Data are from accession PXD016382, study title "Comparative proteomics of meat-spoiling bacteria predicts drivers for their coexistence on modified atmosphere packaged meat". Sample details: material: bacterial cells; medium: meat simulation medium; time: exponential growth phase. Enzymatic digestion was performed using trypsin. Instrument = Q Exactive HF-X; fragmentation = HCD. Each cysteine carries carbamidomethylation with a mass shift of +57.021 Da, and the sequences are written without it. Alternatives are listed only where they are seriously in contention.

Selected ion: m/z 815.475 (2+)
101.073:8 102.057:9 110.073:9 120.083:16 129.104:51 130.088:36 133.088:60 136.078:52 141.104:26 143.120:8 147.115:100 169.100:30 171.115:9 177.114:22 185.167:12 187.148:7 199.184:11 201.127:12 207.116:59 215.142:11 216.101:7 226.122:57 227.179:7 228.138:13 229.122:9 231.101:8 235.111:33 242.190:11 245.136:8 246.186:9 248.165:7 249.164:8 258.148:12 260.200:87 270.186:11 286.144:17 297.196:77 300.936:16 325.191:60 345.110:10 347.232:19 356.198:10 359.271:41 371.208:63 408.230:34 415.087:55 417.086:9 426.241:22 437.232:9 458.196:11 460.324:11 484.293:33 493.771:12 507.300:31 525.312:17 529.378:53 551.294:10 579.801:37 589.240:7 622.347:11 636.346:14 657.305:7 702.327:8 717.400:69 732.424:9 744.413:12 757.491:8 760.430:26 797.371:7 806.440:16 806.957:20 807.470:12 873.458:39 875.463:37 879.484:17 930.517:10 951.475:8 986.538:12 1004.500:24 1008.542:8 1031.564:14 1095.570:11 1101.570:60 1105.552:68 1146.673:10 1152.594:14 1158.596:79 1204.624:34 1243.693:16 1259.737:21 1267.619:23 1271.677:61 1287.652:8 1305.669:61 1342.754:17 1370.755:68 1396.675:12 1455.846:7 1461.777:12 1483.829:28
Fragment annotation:
  147.115 y1 +K
  260.200 y2 +I
  359.271 y3 +V
  529.378 y5 +GI
  757.491 y7 +ID
  1259.737 y11
  371.208 b3 +RVD
  484.293 b4 +L
  744.413 b6 +PY
  873.458 b7 +E
  437.232 b7++
  986.538 b8 +I
  493.771 b8++
  1101.570 b9 +D
  551.294 b9++
  1158.596 b10 +G
  579.801 b10++
  1271.677 b11 +I
  636.346 b11++
  1370.755 b12 +V
  1483.829 b13 +I
  129.104 y1-H2O
  130.088 y1-NH3
  242.190 y2-H2O
  1342.754 a12
  1455.846 a13
  806.957 p-NH3++
  270.186 int. GIV
  286.144 int. IDG
  102.057 immonium E
  136.078 immonium Y
Suggested sequence: RVDLPYEIDGIVIK
Certainty: 99%
Calculated mass: 1628.9138 Da | Source protein: DNA ligase (ligA, A0AAW9K8S4) | Position in protein: 278-291 | Order not fixed by the main ion series: R1-D3, P5-Y6
Looks chimeric with: AYEDGSEFEELLTK/2 at m/z 815.89, with b2 235.111, y2 248.165, y6 732.424, y8 1008.542, y9 1095.570, y10 1152.594, y11 1267.619